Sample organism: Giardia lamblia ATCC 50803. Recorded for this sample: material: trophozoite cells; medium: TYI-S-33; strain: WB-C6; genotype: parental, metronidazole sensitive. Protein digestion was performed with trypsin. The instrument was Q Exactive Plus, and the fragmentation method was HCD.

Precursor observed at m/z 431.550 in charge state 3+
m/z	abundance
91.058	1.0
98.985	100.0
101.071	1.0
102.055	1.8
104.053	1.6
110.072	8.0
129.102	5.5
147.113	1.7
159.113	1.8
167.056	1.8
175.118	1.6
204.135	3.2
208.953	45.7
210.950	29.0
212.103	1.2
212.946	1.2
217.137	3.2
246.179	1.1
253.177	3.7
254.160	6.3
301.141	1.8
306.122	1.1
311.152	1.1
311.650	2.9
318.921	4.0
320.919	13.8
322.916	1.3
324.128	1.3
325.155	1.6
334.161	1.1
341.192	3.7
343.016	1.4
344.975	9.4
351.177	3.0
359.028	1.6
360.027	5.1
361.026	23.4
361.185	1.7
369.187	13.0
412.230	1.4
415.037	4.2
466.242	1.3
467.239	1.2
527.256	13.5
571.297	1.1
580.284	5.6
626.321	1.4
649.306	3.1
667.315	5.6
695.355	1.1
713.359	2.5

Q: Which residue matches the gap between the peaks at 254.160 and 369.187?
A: Here the gap is 115.027, a match for aspartate (D) with its residue mass of 115.027.

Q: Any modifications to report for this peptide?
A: None to report.

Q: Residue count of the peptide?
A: Its length is 12 residues.

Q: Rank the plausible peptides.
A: RPDPNSVDAHGK
Reliability: 99%

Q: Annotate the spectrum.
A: y1 at 147.113, y2 at 204.135, y3 at 341.192, y4 at 412.230, y5 at 527.256, y6 at 626.321, y7 at 713.359, b2 at 254.160, b3 at 369.187, b4 at 466.242, b5 at 580.284, b6 at 667.315, b6(2+) at 334.161, y1-18 at 129.102, y7-18 at 695.355, b3-18 at 351.177, b6-18 at 649.306, b6-18(2+) at 325.155, internal DAH at 324.128, immonium H at 110.072

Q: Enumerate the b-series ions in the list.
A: b2, b3, b4, b5 and b6.

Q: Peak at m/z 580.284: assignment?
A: The peak at m/z 580.284 is b5: the first 5 residues (RPDPN), charge 1+.

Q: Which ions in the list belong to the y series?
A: y1, y2, y3, y4, y5, y6 and y7.